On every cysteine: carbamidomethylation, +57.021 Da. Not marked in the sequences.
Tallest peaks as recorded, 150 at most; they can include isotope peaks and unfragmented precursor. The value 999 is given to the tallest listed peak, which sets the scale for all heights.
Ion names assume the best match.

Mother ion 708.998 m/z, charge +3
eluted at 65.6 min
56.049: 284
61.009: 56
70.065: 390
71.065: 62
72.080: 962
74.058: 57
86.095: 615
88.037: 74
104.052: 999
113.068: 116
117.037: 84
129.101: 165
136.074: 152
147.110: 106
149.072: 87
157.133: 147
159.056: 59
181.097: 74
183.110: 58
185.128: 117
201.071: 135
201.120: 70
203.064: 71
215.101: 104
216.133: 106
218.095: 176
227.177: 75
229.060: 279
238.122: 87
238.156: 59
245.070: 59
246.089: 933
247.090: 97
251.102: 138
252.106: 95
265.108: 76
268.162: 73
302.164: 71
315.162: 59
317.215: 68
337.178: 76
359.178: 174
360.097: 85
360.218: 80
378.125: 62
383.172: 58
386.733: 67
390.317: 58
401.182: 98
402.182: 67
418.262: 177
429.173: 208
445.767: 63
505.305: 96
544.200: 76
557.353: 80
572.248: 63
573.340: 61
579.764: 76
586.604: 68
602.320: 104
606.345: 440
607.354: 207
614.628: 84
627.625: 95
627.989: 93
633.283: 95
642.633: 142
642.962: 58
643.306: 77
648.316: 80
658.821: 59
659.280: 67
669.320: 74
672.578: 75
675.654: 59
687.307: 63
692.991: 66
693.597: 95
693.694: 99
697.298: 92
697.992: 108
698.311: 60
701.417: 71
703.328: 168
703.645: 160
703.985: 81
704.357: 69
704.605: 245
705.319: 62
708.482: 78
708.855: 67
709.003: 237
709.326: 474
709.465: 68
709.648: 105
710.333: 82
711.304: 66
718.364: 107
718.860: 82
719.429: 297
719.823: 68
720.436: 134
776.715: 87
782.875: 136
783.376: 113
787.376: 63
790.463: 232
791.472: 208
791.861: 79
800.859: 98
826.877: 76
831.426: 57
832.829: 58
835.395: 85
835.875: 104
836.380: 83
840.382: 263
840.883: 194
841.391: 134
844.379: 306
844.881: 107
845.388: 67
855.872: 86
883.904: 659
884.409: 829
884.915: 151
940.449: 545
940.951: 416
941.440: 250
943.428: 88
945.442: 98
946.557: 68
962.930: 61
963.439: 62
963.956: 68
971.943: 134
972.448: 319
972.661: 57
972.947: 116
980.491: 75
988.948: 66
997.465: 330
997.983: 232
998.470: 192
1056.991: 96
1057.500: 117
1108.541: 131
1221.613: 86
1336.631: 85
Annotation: y(1) at 147.110; y(1)++ at 74.058; y(5) at 602.320; y(9) at 1108.541; y(10) at 1221.613; y(11) at 1336.631; y(12)++ at 718.364; y(13)++ at 782.875; y(14)++ at 840.382; y(16)++ at 940.449; y(17)++ at 997.465; b(2) at 246.089; b(3) at 359.178; b(15)++ at 883.904; y(1)-H2O at 129.101; y(17)-NH3++ at 988.948; b(2)-NH3 at 229.060; b(4)-NH3 at 429.173; b(5)-NH3 at 544.200; a(2) at 218.095; precursor-NH3+++ at 703.328; internal SD at 203.064; internal VD at 215.101; imm. P at 70.065; imm. V at 72.080; imm. L/I at 86.095; imm. M at 104.052; imm. Y at 136.074; b(2) iso1 at 247.090; y(12)++ iso1 at 718.860; y(13)++ iso1 at 783.376; y(14)++ iso1 at 840.883; y(14)++ iso2 at 841.391; b(15)++ iso1 at 884.409; b(15)++ iso2 at 884.915; y(16)++ iso1 at 940.951
Peptide candidates:
1. MNLSDEVDLEDYVSRPDK | 0.99
PTMs: none; Molecular formula: C89H141N23O35S; Calculated monoisotopic mass: 2123.9681 Da; Bonds covered: 12 of 17; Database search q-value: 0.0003; Precursor neutral mass: 2123.972 Da; Residues whose order the peaks leave open: E10-V13, S14-R15, P16-D17

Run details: The material is from Morus alba. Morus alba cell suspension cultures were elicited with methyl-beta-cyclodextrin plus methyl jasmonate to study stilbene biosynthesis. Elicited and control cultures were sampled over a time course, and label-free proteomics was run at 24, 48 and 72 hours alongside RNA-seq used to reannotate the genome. Sample details: material: suspension culture cells; extract: total protein, phenol extraction, tryptic digest; treatment: control (unelicited); time: 72 h. Digestion was done with trypsin. MS2 spectra: CID, acquired on 6550 iFunnel Q-TOF LC/MS.